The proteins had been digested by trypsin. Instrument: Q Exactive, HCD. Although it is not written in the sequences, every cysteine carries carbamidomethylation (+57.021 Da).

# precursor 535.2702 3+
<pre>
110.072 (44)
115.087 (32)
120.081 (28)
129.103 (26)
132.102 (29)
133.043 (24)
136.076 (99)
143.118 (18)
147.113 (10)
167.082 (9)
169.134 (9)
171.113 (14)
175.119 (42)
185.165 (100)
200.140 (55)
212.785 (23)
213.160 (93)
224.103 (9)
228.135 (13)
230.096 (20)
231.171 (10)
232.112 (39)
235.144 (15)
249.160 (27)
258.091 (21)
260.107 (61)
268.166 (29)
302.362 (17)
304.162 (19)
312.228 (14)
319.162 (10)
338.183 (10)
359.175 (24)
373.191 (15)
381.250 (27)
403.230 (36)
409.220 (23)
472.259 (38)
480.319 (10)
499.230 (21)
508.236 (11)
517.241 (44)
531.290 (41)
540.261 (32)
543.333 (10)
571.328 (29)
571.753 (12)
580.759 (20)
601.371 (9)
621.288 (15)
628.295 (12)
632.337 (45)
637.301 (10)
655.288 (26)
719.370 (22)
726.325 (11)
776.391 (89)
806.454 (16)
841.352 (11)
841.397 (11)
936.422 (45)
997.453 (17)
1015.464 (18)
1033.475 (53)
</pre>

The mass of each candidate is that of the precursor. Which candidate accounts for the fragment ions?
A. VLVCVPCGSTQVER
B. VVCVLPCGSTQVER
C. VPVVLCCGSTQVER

Select A (VLVCVPCGSTQVER). b and y ions with a match: 14 for A, 12 for B and 8 for C.

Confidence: 0.99
Fragment annotation: 185.165 (a2), 213.160 (b2), 776.391 (y7), 260.107 (int VC), 200.140 (int QV-CO), 1033.475 (y9), 936.422 (y8), 632.337 (y5), 517.241 (y9^2), 175.119 (y1), 531.290 (y4), 232.112 (int VC-CO), 472.259 (b4), 403.230 (y3), 571.328 (b5), 359.175 (int VCV), 133.043 (C(cam) immonium), 719.370 (y6), 258.091 (int PC), 230.096 (int PC-CO), 304.162 (y2), 1015.464 (y9-H2O), 373.191 (int LVC), 312.228 (b3), 228.135 (int QV), 508.236 (y9-H2O^2), 543.333 (a5)